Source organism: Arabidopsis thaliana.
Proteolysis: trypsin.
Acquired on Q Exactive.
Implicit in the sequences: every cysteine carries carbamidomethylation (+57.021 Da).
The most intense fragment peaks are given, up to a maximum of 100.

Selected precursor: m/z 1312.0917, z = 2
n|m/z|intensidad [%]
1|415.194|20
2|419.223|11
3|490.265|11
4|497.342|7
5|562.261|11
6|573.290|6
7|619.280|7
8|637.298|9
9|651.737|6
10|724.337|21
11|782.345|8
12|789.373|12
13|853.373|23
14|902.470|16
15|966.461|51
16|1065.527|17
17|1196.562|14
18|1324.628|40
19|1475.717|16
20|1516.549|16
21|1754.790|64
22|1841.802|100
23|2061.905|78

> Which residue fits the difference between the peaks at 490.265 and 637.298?
Peak-to-peak difference 147.033; matches methionine (M) with oxidation, residue mass 147.035.

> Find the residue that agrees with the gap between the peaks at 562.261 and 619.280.
Gap of 57.019 observed, consistent with residue mass 57.021 for glycine (G).

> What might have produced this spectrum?
SQQAFGYSSEDVQMVIESM[+15.9949]ASQGK (confidence 99%)

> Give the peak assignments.
419.223 y4 | 490.265 y5 | 637.298 y6 | 724.337 y7 | 853.373 y8 | 966.461 y9 | 1065.527 y10 | 1196.562 y11 | 1324.628 y12 | 1754.790 y16 | 1841.802 y17 | 2061.905 y19 | 415.194 b4 | 562.261 b5 | 619.280 b6 | 782.345 b7 | 789.373 y8-CH4SO

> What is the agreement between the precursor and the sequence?
Calc. m/z 1312.0862, error +4.2 ppm.

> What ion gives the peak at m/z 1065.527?
Peak at m/z 1065.527, assigned y10: the last 10 residues (VIESMASQGK), charge 1+.

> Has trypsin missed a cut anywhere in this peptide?
Zero.